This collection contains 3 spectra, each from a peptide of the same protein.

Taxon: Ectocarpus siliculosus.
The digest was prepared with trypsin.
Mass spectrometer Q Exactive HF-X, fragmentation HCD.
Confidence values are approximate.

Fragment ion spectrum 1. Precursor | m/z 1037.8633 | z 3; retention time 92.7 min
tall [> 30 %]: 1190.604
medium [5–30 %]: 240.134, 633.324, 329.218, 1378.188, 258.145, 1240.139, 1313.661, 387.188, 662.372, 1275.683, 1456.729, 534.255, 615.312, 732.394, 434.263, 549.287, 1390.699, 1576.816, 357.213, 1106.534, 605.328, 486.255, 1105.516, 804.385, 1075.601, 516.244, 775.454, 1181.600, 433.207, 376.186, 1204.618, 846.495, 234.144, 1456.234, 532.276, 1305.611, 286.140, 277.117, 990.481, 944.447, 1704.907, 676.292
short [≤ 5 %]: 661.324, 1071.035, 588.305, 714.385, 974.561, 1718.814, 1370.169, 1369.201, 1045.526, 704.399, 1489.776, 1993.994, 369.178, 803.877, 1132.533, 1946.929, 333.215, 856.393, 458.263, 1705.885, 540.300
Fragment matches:
- y2 +SK, 234.144
- y3 +V, 333.215
- y4 +T, 434.263
- y5 +D, 549.287
- y6 +L, 662.372
- y7 +I, 775.454
- y8 +A, 846.495
- y9 +Q, 974.561
- y10 +T, 1075.601
- y12 +AE, 1275.683
- y13 +D, 1390.699
- y14 +V, 1489.776
- y15 +S, 1576.816
- y16 +K, 1704.907
- y19 +SSD, 1993.994
- y20(2+) +F, 1071.035
- y23(2+) +PAA, 1190.604
- y24(2+) +V, 1240.139
- y25(2+) +F, 1313.661
- y26(2+) +E, 1378.188
- y28(2+) +GV, 1456.234
- b3 +VTG, 258.145
- b4 +V, 357.213
- b5 +E, 486.255
- b6 +F, 633.324
- b7 +V, 732.394
- y23-H2O(2+), 1181.600
- y26-H2O(2+), 1369.201
- b3-H2O, 240.134
- b6-H2O, 615.312
- b7-H2O, 714.385
- a4, 329.218
- a5, 458.263
- a6, 605.328
- a7, 704.399
- internal-EF, 277.117
- internal-GVE, 286.140
- internal-VEF, 376.186
- internal-TGVE, 387.188
- internal-GVEF, 433.207
- y28(2+) isotope, 1456.729
Match: VTGVEFVPAAFSSDKSVDAETQAILDTVSK
Conf.: very high, 99%

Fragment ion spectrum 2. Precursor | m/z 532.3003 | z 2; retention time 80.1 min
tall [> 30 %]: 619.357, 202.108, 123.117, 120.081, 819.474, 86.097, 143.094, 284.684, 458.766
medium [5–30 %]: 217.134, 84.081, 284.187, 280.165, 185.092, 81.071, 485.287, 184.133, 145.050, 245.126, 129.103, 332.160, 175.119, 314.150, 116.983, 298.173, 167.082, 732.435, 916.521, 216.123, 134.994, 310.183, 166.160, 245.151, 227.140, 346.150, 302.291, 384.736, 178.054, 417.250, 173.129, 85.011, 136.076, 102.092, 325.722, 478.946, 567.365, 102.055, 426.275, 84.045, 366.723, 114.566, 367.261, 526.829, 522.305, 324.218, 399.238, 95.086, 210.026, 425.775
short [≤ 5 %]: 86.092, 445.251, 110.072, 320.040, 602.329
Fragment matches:
- y1 +R, 175.119
- y4 +FSL, 522.305
- y5 +P, 619.357
- y5(2+), 310.183
- y6 +L, 732.435
- y6(2+), 366.723
- y7 +S, 819.474
- y8 +P, 916.521
- y8(2+), 458.766
- b2 +FP, 245.126
- b3 +S, 332.160
- b4 +L, 445.251
- y5-NH3, 602.329
- b3-H2O, 314.150
- a2, 217.134
- a4, 417.250
- internal-PS-H2O, 167.082
- internal-PS, 185.092
- imm(L/I), 86.097
- imm(F), 120.081
Match: FPSLPFSLR
Conf.: very high, 99%

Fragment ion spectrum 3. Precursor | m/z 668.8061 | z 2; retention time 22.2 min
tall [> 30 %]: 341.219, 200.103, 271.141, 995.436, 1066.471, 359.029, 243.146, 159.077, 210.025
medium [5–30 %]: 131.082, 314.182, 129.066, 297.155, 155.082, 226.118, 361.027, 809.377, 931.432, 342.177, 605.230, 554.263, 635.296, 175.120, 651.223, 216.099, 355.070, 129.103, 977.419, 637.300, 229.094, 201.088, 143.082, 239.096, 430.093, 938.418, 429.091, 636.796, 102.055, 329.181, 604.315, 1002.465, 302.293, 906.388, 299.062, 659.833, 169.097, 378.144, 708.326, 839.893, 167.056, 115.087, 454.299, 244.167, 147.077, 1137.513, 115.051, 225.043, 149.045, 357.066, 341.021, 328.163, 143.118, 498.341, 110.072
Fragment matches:
- y6, 708.326
- y7 +T, 809.377
- y8 +E, 938.418
- y9 +G, 995.436
- y10 +A, 1066.471
- y11 +A, 1137.513
- b2 +AG, 129.066
- b3 +A, 200.103
- b4 +A, 271.141
- b5 +A, 342.177
- y2-H2O, 201.088
- y9-H2O, 977.419
- a4, 243.146
- a5, 314.182
- imm(E), 102.055
Match: AGAAAGETK(me)AM(ox)EEA
Conf.: very high, 99%

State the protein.
Peptidase M24 domain-containing protein (Esi_0297_0001, D7FVN0).

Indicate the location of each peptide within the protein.
FPSLPFSLR (288-296), VTGVEFVPAAFSSDKSVDAETQAILDTVSK (348-377), AGAAAGETKAMEEA (388-401).

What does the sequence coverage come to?
covered=53; length=401 residues; coverage=13%